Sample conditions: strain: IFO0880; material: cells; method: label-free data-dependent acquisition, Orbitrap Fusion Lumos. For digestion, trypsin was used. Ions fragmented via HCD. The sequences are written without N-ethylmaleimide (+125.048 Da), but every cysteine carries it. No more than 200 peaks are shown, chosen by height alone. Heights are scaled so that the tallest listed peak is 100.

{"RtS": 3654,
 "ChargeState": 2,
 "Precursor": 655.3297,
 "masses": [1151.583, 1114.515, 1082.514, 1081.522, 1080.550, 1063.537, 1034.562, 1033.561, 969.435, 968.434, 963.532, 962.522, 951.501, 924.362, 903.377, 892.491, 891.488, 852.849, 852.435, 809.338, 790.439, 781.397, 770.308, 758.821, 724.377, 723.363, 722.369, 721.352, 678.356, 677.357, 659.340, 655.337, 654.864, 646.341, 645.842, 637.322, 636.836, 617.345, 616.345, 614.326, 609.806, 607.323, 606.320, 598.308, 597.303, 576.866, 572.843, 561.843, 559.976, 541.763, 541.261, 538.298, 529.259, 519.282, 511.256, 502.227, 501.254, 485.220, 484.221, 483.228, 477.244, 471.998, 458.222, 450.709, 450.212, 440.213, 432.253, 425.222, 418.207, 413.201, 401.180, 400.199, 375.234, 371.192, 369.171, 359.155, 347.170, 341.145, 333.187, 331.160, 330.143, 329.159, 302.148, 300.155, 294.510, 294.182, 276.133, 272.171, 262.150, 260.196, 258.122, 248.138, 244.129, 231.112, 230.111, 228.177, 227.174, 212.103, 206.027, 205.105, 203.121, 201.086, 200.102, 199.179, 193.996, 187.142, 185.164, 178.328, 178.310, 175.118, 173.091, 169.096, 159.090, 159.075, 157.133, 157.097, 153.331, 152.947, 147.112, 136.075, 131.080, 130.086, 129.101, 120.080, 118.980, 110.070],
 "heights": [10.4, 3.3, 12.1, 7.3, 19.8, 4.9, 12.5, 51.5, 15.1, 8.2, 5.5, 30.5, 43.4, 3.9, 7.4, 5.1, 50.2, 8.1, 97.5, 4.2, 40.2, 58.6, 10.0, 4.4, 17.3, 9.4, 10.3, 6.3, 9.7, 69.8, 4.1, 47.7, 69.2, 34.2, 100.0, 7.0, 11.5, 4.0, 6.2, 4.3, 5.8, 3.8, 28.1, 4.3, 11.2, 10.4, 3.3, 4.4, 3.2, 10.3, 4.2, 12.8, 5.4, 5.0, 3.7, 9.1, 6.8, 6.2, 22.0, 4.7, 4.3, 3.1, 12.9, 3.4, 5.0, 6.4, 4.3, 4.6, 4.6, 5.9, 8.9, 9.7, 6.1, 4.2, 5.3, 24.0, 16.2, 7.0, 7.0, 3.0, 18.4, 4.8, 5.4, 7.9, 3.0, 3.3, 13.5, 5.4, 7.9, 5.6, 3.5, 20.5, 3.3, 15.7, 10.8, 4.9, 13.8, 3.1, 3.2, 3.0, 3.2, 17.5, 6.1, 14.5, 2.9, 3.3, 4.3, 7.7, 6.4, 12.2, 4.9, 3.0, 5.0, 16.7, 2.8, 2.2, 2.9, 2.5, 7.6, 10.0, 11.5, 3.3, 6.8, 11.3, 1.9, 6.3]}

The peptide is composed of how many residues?
12 amino acid residues.

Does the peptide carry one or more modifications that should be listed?
Modifications to report: none.

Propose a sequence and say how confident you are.
#1 SAAEVAGWYLSR (99%)

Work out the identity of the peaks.
131.080 is a2; 136.075 is Imm-Y; 159.075 is b2; 159.090 is Imm-W; 175.118 is y1; 212.103 is b3-H2O; 230.111 is b3; 262.150 is y2; 300.155 is internal-AEV; 331.160 is a4; 341.145 is b4-H2O; 359.155 is b4; 371.192 is internal-AAEV; 375.234 is y3; 418.207 is y7-NH3^2; 440.213 is b5-H2O; 458.222 is b5; 511.256 is b6-H2O; 529.259 is b6; 538.298 is y4; 724.377 is y5; 781.397 is y6; 852.435 is y7; 951.501 is y8; 1080.550 is y9; 1151.583 is y10

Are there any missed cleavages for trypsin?
There are none.

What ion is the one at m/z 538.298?
Peak at m/z 538.298, assigned y4: the last 4 residues (YLSR), charge 1+.

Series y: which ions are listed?
y1, y2, y3, y4, y5, y6, y7, y8, y9 and y10.

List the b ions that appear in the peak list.
b2, b3, b4, b5 and b6.